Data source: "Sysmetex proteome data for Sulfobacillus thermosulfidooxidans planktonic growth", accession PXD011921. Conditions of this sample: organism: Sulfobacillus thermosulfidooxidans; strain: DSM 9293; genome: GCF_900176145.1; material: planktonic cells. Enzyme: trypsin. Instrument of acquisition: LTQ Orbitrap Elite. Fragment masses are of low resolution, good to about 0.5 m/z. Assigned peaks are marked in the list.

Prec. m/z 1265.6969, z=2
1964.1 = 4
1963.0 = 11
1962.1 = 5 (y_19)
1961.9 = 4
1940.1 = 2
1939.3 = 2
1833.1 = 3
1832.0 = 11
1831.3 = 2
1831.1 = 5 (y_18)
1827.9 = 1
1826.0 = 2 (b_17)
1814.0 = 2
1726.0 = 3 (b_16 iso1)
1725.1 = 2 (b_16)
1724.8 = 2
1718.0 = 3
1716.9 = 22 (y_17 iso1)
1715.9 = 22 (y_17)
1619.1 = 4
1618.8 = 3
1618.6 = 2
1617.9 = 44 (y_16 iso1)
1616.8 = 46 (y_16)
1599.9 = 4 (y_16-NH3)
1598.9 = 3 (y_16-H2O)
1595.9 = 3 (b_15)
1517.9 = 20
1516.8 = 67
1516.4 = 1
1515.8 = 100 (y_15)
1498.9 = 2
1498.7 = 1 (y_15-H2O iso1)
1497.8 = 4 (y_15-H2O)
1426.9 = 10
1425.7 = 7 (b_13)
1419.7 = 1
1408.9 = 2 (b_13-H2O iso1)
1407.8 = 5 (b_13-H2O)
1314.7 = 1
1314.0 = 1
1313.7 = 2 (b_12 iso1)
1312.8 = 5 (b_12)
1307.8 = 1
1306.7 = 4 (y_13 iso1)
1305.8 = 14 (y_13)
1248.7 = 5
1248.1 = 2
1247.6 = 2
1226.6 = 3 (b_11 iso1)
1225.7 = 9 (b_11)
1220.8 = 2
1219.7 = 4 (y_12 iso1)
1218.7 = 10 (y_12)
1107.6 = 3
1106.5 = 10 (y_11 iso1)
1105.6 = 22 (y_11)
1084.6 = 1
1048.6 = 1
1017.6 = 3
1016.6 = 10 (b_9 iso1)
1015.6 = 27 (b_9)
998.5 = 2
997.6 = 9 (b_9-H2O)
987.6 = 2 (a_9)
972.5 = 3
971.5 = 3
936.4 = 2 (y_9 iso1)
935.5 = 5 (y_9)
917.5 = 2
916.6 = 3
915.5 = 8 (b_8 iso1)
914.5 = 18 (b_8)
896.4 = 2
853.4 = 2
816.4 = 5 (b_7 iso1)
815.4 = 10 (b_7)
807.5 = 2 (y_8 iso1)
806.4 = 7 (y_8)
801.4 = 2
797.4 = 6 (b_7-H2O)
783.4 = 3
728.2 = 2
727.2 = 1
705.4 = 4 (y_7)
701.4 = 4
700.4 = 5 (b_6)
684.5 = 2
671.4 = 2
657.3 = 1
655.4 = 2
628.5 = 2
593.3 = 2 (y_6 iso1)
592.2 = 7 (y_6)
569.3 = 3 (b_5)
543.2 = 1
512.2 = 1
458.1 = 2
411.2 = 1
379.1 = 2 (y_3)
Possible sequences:
* KDVLLMDVTPLSLGIETLGGVMTK (99%)
Mods: none
Formula: C112H196N26O35S2
Explained intensity: 69%
Cleavages seen: 13 of 23
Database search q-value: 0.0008
Measured neutral mass: 2529.379 Da